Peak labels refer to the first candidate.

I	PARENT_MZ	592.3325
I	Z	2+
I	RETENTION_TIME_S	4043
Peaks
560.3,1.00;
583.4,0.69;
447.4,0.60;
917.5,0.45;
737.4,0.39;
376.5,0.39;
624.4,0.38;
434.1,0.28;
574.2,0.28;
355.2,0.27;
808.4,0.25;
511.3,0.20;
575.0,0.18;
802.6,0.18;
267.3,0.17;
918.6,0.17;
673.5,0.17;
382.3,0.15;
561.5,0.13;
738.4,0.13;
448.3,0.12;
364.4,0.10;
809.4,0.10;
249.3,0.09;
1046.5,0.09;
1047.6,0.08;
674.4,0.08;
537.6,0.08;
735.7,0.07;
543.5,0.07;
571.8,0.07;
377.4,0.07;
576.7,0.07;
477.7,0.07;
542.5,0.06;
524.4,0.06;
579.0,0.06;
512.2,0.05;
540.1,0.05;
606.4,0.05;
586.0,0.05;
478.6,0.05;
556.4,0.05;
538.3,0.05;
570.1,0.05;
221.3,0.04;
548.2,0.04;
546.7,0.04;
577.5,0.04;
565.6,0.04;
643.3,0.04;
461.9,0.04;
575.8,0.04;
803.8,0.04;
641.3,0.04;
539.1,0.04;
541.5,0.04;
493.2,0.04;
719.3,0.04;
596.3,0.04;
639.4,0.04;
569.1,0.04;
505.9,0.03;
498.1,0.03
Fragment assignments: 376.5 = y1 | 447.4 = y2 | 560.3 = y3 | 673.5 = y4 | 802.6 = y5 | 917.5 = y6 | 1046.5 = y7 | 267.3 = b2 | 382.3 = b3 | 511.3 = b4 | 624.4 = b5 | 737.4 = b6 | 808.4 = b7 | 542.5 = y3-H2O | 543.5 = y3-NH3 | 249.3 = b2-H2O | 364.4 = b3-H2O | 493.2 = b4-H2O | 606.4 = b5-H2O | 719.3 = b6-H2O | 596.3 = a5 | 583.4 = precursor-H2O²⁺ | 377.4 = y1 13C | 448.3 = y2 13C | 512.2 = b4 13C | 561.5 = y3 13C | 674.4 = y4 13C | 738.4 = b6 13C | 803.8 = y5 13C | 809.4 = b7 13C | 918.6 = y6 13C
Putative IDs:
1) HEDELLAK(+229.16) | 99%
Modified residues: a TMT 6/10/11-plex tag on K8
Calculated mass: 1182.6447 Da
Error: +4.8 ppm
Share of listed intensity explained: 73%
Bonds covered: 7 of 7
Protein's organism: Mus musculus
Stretches of unproven order: none

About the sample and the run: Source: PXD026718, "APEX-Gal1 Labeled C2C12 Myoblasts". The biological material was derived from Mus musculus. The study looks for cell-surface interaction partners of the glycan binding protein galectin-1 in mouse myoblasts, since these interactions influence myogenic differentiation. A proximity labeling (APEX) galectin-1 construct biotinylated nearby proteins, which were enriched on streptavidin and quantified by TMT-multiplexed LC-MS/MS. The sample: strain: C2C12; material: myoblast cells; treatment: APEX-galectin-1 proximity labeling; extract: streptavidin enrichment of biotinylated proteins. The digestion used trypsin. Mass spectrometer: Orbitrap Fusion. Fragmentation method: CID. The fragment scans are low resolution (about ±0.5 m/z).